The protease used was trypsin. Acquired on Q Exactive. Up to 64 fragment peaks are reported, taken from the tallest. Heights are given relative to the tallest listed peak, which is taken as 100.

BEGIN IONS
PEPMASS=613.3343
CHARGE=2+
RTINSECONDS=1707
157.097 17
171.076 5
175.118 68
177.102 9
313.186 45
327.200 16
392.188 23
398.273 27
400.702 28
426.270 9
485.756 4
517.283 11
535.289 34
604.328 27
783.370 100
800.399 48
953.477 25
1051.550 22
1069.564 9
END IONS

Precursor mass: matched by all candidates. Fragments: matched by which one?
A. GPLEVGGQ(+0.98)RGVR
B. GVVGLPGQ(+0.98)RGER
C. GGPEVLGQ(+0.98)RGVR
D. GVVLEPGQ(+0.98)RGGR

Option B. Number of matched b and y ions: 2 for A, 11 for B, 2 for C and 6 for D.

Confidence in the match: fairly high
Fragment assignments: 157.097 is b2; 175.118 is y1; 313.186 is b4; 392.188 is y7-NH3++; 398.273 is a5; 400.702 is y7++; 426.270 is b5; 485.756 is y9++; 517.283 is y4; 535.289 is y10++; 604.328 is parent-H2O++; 783.370 is y7-NH3; 800.399 is y7; 953.477 is y9-NH3; 1051.550 is b11; 1069.564 is y10